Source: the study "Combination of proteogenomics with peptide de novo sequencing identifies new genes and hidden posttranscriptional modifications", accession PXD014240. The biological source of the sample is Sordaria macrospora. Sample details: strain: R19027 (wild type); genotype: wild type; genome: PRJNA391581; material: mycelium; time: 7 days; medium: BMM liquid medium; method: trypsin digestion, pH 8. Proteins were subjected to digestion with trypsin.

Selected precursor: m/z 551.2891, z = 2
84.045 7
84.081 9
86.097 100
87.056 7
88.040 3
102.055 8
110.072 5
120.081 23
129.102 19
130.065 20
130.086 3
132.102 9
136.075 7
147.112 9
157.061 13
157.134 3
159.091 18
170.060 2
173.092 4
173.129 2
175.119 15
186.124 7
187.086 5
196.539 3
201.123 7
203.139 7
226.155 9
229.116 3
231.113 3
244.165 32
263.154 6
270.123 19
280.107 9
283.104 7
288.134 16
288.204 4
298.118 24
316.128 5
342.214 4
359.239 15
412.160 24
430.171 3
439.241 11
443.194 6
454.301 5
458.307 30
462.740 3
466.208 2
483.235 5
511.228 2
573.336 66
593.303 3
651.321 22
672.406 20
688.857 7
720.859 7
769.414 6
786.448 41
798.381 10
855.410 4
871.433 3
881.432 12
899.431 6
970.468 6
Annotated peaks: y1 +R at 175.119; y2 +L at 288.204; y3 +A at 359.239; y4 +V at 458.307; y5 +D at 573.336; y6 +V at 672.406; y7 +N at 786.448; b2 +EW at 316.128; b3 +N at 430.171; y3-NH3 at 342.214; y7-NH3 at 769.414; b2-H2O at 298.118; b3-H2O at 412.160; b4-H2O at 511.228; a1 at 102.055; a2 at 288.134; imm(E-H2O) at 84.045; imm(L/I) at 86.097; imm(N) at 87.056; imm(D) at 88.040; imm(W) at 159.091
Ranked matches:
#1 EWNVDVALR, probability 99%
Modifications: none | Molecular formula: C49H76N14O15 | Precursor error: +2.0 ppm | Explained intensity: 54% | Cleavages seen: 7 of 8 | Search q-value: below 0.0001 | Protein match: phosphoserine phosphatase (SMACR_05447, A0A8S8ZJR3) | Precursor neutral mass: 1100.564 Da